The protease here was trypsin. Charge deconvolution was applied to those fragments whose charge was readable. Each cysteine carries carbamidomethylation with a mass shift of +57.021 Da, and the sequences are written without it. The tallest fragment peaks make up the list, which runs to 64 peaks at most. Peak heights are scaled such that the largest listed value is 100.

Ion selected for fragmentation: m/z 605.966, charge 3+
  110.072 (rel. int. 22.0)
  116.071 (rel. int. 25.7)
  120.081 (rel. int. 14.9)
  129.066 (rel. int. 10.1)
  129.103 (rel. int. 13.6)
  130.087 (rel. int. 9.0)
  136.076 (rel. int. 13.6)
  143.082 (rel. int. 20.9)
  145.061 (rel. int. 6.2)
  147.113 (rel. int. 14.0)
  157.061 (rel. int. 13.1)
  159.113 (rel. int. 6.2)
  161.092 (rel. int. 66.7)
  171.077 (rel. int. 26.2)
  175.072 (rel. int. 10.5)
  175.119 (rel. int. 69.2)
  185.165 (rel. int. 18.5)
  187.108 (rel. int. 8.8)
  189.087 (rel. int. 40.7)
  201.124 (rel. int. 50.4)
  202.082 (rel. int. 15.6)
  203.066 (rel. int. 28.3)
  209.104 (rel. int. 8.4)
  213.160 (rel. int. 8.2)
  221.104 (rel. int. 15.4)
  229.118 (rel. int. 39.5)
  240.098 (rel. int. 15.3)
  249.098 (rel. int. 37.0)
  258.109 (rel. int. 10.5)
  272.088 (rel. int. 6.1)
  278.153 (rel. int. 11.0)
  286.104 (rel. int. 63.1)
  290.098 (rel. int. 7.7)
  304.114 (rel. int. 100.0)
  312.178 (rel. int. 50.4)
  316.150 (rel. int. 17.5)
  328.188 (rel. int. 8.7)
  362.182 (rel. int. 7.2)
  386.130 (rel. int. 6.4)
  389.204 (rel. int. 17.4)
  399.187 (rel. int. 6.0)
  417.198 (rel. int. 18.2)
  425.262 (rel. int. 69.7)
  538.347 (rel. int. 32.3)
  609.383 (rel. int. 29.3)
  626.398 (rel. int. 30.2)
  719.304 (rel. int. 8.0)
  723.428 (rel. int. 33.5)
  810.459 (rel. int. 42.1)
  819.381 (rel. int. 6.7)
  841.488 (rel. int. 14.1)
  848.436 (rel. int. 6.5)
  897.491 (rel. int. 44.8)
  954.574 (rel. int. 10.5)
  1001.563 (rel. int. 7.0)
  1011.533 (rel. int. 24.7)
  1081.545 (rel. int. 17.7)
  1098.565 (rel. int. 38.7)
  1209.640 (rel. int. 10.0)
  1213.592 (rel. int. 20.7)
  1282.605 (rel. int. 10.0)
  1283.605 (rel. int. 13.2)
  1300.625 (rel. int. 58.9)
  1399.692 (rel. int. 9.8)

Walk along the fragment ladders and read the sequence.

A precursor at m/z 605.966 with charge 3+ means a neutral mass of 1814.876 Da.

y ladder from the C-terminus, baseline water + proton = 19.018:
y1 175.119: +156.101 = R
y2 312.178: +137.059 = H
y3 425.262: +113.084 = L/I
y4 538.347: +113.085 = L/I
y5 609.383: +71.036 = A
y6 723.428: +114.045 = N
y7 810.459: +87.031 = S
y8 897.491: +87.032 = S
y9 1011.533: +114.042 = N
y10 1098.565: +87.032 = S
y11 1213.592: +115.027 = D
y12 1300.625: +87.033 = S
y13 1399.692: +99.067 = V
From the end of the y ladder to the whole peptide (MH+): 416.19 = a stretch of undetermined residues

Series: b; read from: N-terminus; start: a proton (1.007):
b2 189.087: +188.080 = a gap that may be G + M, or S + T (this step gives no order)
b3 304.114: +115.027 = D
b4 417.198: +113.084 = L/I

That gives [gap 188.080]DLVSDSNSSNALLHR; these steps do not settle the rest. L stands for leucine or isoleucine, which have the same mass.

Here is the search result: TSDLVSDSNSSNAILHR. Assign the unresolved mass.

The gap of 188.080 is TS, calculated 188.080.
Calculated mass 1814.876 Da; observed 1814.876 Da.

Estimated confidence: firm, 99%
Explained peaks:
| m/z | ion |
|---|---|
| 175.119 | y1+ |
| 312.178 | y2+ |
| 425.262 | y3+ |
| 538.347 | y4+ |
| 609.383 | y5+ |
| 723.428 | y6+ |
| 810.459 | y7+ |
| 897.491 | y8+ |
| 1011.533 | y9+ |
| 1098.565 | y10+ |
| 1213.592 | y11+ |
| 1300.625 | y12+ |
| 1399.692 | y13+ |
| 189.087 | b2+ |
| 304.114 | b3+ |
| 417.198 | b4+ |
| 1081.545 | y10-NH3+ |
| 1282.605 | y12-H2O+ |
| 1283.605 | y12-NH3+ |
| 171.077 | b2-H2O+ |
| 286.104 | b3-H2O+ |
| 399.187 | b4-H2O+ |
| 161.092 | a2+ |
| 389.204 | a4+ |
| 157.061 | int SS-H2O |
| 159.113 | int VS-CO |
| 175.072 | int SS |
| 185.165 | int LV-CO |
| 187.108 | int VS |
| 201.124 | int DL-CO |
| 202.082 | int SN |
| 203.066 | int SD |
| 213.160 | int LV |
| 229.118 | int DL |
| 272.088 | int SDS-H2O |
| 290.098 | int SDS |
| 316.150 | int SDL |
| 328.188 | int DLV |
| 110.072 | immonium H |